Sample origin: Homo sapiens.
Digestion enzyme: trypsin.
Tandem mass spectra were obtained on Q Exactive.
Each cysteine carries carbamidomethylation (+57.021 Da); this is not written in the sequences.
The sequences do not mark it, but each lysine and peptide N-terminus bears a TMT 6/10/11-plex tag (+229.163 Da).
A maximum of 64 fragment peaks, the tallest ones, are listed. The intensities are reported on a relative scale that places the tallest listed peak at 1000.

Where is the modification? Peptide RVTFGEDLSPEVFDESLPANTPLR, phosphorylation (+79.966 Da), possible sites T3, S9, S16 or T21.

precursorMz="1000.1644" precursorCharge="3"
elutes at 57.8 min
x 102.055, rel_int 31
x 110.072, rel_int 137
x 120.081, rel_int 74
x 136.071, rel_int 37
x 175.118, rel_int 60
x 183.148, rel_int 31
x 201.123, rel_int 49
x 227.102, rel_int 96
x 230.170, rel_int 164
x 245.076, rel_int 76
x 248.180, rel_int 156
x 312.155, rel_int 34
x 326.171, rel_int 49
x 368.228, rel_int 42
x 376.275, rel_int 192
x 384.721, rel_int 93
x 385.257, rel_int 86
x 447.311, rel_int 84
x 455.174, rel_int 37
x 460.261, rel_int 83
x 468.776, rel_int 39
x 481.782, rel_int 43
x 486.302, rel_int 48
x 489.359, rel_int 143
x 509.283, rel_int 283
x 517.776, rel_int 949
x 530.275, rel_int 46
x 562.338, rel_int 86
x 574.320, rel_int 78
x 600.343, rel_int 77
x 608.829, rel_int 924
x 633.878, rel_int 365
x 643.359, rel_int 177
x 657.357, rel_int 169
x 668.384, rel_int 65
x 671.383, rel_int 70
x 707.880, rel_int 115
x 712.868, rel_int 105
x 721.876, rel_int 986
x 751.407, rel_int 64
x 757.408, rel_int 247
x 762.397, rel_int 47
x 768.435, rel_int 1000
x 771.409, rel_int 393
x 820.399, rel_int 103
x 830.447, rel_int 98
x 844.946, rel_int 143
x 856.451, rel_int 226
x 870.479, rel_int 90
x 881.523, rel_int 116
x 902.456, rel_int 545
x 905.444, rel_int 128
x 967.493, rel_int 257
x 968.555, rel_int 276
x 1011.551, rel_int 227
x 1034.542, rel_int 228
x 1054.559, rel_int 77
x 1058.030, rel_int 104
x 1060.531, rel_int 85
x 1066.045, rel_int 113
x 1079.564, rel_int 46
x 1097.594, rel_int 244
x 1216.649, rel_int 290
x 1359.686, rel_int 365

The modification is placed on S9, which gives RVTFGEDLS(ph)PEVFDESLPANTPLR. Ion(s) b6^2 at 460.261, b7^2 at 517.776 and b7 at 1034.542: match for S9, no match for T3. What is seen for y9 at 968.555, y10 at 1097.594 and y12 at 1359.686 fits S9 and does not fit S16. The assignment to S9 agrees with y7 at 768.435, y9 at 968.555 and y12 at 1359.686, while the assignment to T21 does not.

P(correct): 99%
Ions assigned:
102.055  immonium E
120.081  immonium F
175.118  y1
201.123  int. VT
227.102  int. PE
230.170  whole tag
245.076  int. ED
326.171  int. PEV
368.228  y3-NH3
384.721  y7^2
385.257  y3
460.261  b6^2
486.302  y4
517.776  b7^2
574.320  b8^2
600.343  y5
608.829  b9-H3PO4^2
657.357  b10-H3PO4^2
671.383  y6
721.876  b11-H3PO4^2
751.407  y7-NH3
768.435  y7
771.409  b12-H3PO4^2
820.399  b12^2
844.946  b13-H3PO4^2
881.523  y8
902.456  b14-H3PO4^2
967.493  precursor-H3PO4^3
968.555  y9
1034.542  b7
1097.594  y10
1216.649  b9-H3PO4
1359.686  y12